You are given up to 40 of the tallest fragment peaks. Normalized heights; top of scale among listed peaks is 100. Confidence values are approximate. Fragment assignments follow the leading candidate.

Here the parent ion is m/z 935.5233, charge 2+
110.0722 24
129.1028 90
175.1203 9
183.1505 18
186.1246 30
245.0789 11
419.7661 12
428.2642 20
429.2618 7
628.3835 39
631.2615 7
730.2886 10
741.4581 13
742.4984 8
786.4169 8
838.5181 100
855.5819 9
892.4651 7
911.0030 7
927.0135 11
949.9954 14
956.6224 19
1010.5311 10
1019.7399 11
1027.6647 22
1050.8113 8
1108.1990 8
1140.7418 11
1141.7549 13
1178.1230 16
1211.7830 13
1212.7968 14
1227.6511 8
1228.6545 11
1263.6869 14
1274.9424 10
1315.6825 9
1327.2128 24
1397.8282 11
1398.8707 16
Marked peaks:
- 175.1203: y1
- 742.4984: y6
- 855.5819: y7
- 956.6224: y8
- 1027.6647: y9
- 1140.7418: y10
- 1211.7830: y11
- 1397.8282: y13
- 245.0789: b2
- 730.2886: b7
- 927.0135: p-NH3^2
- 1141.7549: y10+i
- 1212.7968: y11+i
Candidate sequences:
1. EDVEGEALATLVLNKLR: 99%
Modifications: none; Formula: C81H140N22O28; Calculated mass: 1869.0207 Da; Precursor neutral mass: 1869.032 Da; Residues the ladder does not order: E1-D2, V3-E4, G5-E6, V12-L16

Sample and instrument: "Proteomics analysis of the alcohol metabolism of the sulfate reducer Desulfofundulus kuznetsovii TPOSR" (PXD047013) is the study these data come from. The sample derives from Desulfofundulus sp. TPOSR. The sample: strain: TPOSR (DSM 110707); genome: GCF_011393055.1; material: cells; treatment: lactate (20 mM) as electron donor; time: mid-exponential phase. Peptides were generated by digestion with trypsin. MS2 spectra: HCD, acquired on Orbitrap Exploris 480.